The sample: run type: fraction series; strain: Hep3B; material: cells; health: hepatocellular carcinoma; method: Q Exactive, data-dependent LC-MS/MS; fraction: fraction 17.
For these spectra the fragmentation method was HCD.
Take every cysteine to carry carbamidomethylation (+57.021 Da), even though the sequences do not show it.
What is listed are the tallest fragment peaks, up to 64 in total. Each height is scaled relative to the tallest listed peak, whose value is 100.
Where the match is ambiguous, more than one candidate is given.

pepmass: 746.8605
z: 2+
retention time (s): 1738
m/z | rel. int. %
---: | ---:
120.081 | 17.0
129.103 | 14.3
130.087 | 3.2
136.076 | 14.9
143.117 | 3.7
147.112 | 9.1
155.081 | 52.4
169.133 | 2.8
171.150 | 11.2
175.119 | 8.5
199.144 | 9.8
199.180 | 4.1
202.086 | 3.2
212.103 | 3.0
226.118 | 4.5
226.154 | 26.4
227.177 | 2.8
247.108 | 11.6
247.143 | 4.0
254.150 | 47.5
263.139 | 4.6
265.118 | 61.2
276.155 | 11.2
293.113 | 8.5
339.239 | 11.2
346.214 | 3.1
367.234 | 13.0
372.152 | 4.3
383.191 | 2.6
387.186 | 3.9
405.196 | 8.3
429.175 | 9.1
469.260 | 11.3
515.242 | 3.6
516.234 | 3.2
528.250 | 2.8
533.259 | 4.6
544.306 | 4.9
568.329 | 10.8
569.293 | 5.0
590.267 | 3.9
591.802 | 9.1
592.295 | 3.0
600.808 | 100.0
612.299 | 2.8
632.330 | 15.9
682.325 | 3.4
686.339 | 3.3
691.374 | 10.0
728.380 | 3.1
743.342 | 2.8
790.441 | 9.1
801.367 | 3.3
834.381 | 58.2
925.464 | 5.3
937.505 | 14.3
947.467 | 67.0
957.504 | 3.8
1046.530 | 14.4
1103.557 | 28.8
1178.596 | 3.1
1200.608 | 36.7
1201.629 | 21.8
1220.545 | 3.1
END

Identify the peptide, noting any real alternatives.
EYPGVLSDVQEEK [confident]

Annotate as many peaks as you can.
y1 +K (147.11), y2 +E (276.16), y3 +E (405.20), y4 +Q (533.26), y5 +V (632.33), y7 +SD (834.38), y8 +L (947.47), y9 +V (1046.53), y10 +G (1103.56), y11 +P (1200.61), y11++ (600.81), b2 +EY (293.11), y1-H2O (129.10), y1-NH3 (130.09), y3-H2O (387.19), y4-H2O (515.24), y4-NH3 (516.23), y11-H2O++ (591.80), y11-NH3++ (592.30), b3-H2O (372.15), b4-H2O (429.18), a2 (265.12), PG internal (155.08), PGV internal (254.15), PGVL internal (367.23), PGVLSD internal (569.29), imm. Y (136.08)

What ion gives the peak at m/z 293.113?
The peak at m/z 293.113 comes from b2, that is, the first 2 residues (EY), charge 1+.

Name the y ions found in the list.
y1, y2, y3, y4, y5, y7, y8, y9, y10 and y11.

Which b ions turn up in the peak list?
b2.